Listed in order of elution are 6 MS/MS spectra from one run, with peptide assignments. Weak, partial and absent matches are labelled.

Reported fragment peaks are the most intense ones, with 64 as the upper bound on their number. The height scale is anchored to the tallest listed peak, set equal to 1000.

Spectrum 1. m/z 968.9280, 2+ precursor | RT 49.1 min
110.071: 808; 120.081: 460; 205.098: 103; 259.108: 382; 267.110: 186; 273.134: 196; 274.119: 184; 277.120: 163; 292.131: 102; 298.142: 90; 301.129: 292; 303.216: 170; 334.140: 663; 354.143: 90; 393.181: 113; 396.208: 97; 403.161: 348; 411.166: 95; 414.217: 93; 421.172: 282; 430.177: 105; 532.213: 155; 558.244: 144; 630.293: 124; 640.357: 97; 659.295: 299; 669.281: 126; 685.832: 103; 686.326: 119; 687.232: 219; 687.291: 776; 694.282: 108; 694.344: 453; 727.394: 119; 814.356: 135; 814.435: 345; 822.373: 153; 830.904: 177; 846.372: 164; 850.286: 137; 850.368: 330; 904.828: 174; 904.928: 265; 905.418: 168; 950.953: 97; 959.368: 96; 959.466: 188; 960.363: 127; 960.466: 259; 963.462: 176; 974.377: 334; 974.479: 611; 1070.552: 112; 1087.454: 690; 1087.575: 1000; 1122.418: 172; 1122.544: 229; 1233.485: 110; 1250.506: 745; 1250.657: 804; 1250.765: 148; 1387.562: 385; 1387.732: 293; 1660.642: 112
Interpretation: (+42.01)-SFGSEHYLC(+57.02)SSSSYRK
Confidence: very likely
Not ruled out: none close
Elemental formula: C83H121N23O29S
Explained peaks:
  110.071 Imm-H
  334.140 b3+
  120.081 Imm-F
  259.108 b2-H2O+
  403.161 b4-H2O+
  421.172 b4+
  274.119 FGS-H2O internal
  303.216 y2+
  277.120 b2+
  532.213 b5-H2O+
  822.373 y14-NH3++
  292.131 FGS internal
  354.143 SEH internal

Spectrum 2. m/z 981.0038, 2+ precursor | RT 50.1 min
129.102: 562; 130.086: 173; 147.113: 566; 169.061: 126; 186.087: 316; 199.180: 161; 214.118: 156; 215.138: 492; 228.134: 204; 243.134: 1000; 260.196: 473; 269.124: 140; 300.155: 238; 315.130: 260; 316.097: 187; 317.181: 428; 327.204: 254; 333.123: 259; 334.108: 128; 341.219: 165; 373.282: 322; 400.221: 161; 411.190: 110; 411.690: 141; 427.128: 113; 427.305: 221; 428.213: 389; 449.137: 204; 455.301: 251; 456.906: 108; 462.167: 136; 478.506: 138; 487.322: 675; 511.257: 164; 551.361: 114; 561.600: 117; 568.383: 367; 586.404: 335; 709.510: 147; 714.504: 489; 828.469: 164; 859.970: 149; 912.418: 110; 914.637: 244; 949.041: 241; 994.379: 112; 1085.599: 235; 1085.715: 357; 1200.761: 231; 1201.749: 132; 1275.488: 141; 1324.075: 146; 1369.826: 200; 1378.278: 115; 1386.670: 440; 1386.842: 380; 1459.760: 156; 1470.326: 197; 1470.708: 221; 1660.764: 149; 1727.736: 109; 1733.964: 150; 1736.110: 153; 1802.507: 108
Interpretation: LEGQM(+15.99)GEDGNSIKVNLIK
Confidence: very likely
Not ruled out: none close
Elemental formula: C82H141N23O30S
Explained peaks:
  243.134 b2+
  487.322 y4+
  147.113 y1+
  129.102 y1-H2O+
  215.138 a2+
  260.196 y2+
  428.213 b4+
  373.282 y3+
  315.130 EGQ internal
  333.123 GQM(+15.99) internal
  327.204 VNL internal
  455.301 IKVN internal
  300.155 b3+
  316.097 M(+15.99)GE-H2O internal
  130.086 y1-NH3+
  341.219 NLI internal
  400.221 a4+
  462.167 EGQM(+15.99) internal
  334.108 M(+15.99)GE internal
  411.190 b4-NH3+

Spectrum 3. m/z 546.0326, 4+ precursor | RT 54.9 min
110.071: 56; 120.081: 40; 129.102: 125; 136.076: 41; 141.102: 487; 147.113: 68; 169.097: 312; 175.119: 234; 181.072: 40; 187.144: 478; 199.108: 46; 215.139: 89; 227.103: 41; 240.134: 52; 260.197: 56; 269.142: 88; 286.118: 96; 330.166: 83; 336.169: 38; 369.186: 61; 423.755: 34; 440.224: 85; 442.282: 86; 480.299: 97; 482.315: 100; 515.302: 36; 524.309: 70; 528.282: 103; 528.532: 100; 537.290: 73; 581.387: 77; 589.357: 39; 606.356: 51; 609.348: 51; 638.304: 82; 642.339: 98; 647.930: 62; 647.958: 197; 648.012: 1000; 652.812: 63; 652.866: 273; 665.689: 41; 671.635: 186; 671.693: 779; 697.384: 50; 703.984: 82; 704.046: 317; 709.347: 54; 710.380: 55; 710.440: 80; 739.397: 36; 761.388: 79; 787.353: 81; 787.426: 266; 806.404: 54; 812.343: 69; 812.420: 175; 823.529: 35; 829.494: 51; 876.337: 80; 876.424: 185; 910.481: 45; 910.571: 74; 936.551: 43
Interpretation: APAPRDPGDSEELTRFPGLR
Confidence: very likely
Not ruled out: none close
Elemental formula: C94H149N29O31
Explained peaks:
  648.012 y17+++
  671.693 y18+++
  141.102 a2+
  704.046 y19+++
  169.097 b2+
  652.866 y11++
  175.119 y1+
  480.299 y8++
  442.282 y4+
  710.380 y12++
  240.134 b3+
  609.348 y10++
  120.081 Imm-F
  589.357 y5+
  423.755 y7++

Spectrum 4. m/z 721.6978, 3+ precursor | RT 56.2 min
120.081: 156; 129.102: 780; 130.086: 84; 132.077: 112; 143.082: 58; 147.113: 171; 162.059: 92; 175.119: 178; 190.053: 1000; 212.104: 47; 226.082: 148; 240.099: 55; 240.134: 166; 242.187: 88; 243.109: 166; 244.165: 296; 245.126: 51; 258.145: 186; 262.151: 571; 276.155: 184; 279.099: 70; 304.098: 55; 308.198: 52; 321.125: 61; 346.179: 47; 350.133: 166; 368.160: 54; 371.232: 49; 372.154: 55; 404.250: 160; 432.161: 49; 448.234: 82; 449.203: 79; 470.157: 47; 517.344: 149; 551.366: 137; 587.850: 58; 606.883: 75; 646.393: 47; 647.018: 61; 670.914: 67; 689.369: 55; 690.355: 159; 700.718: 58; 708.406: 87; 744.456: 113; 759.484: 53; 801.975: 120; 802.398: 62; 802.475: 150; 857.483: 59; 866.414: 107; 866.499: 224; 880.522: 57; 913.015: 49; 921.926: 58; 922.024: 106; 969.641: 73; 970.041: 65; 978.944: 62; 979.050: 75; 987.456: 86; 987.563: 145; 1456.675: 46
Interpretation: (+42.01)-M(+15.99)NQEDFQSRPILELKEK
Confidence: very likely
Not ruled out: none close
Elemental formula: C93H151N25O32S
Explained peaks:
  190.053 b1+
  129.102 y1-H2O+
  258.145 y2-H2O+
  276.155 y2+
  147.113 y1+
  404.250 y3+
  120.081 Imm-F
  162.059 a1+
  130.086 y1-NH3+
  372.154 NQE internal
  240.099 b2-CH4SO+
  304.098 b2+
  368.160 b3-CH4SO+
  371.232 y6-H2O++

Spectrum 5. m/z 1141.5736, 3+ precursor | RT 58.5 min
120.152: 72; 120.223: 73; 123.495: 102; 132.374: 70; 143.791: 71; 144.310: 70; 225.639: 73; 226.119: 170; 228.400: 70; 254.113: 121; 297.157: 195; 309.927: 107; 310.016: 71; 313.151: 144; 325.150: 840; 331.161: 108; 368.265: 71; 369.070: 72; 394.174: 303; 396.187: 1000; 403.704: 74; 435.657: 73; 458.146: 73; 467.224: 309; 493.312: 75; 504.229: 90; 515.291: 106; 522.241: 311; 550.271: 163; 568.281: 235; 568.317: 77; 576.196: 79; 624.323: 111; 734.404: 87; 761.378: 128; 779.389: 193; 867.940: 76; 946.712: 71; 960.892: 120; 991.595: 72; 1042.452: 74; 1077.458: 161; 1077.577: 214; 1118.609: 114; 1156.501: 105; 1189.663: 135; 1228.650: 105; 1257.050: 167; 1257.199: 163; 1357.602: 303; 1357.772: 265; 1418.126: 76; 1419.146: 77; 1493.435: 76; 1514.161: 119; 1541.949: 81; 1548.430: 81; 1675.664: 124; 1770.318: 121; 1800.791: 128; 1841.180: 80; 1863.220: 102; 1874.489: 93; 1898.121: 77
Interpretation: (-17.03)-QAAAAATQTIAASQNAAVSNKNPAAQQQLVQSC(+57.02)K
Confidence: toss-up
Not ruled out: none close
Explained peaks:
  396.187 b5+
  325.150 b4+
  467.224 b6+
  394.174 y3+
  297.157 a4+
  226.119 a3+
  313.151 TQT-H2O internal
  254.113 b3+
  331.161 TQT internal

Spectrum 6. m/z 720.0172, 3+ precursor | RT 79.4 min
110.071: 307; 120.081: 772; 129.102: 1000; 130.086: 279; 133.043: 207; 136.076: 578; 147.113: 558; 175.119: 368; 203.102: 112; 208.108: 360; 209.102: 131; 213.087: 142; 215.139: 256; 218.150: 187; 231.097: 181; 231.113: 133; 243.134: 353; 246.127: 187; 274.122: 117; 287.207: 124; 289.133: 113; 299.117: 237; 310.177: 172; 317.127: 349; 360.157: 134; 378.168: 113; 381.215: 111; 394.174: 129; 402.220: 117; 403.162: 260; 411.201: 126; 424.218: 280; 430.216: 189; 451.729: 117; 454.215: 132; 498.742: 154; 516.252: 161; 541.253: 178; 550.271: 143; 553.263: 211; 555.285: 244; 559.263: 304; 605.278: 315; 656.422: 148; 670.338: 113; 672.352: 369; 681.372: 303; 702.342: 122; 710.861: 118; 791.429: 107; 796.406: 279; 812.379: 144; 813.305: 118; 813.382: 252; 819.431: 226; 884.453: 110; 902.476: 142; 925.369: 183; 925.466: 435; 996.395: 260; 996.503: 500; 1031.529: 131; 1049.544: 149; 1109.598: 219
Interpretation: (+42.01)-KC(+57.02)LELFSELAEDKENYK
Confidence: likely
Not ruled out: KC(+57.02)LELFSELAEDK(+42.01)ENYK [long shot]; K(+42.01)C(+57.02)LELFSELAEDKENYK [long shot]
The peaks do not settle the modification site.
Explained peaks, assuming the first:
  129.102 y1-H2O+
  120.081 Imm-F
  136.076 Imm-Y
  147.113 y1+
  424.218 y3+
  130.086 y1-NH3+
  403.162 C(+57.02)LE internal
  555.285 y9++
  553.263 y4+
  133.043 Imm-C(cam)
  310.177 y2+
  516.252 b8-H2O++
  498.742 y8++
  454.215 y7-H2O++
  451.729 b7-H2O++

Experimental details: This sample is of Homo sapiens origin. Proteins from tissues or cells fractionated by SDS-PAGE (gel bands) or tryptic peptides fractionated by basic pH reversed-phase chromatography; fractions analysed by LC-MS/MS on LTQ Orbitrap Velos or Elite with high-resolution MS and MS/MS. Recorded for this sample: clinical group: histologically normal; time: adult; material: frontal cortex; extract: basic reversed-phase peptide fractionation; method: basic reversed-phase fractionation, LTQ Orbitrap Elite; fraction: 18. The digesting enzyme was trypsin. Dissociation method: HCD.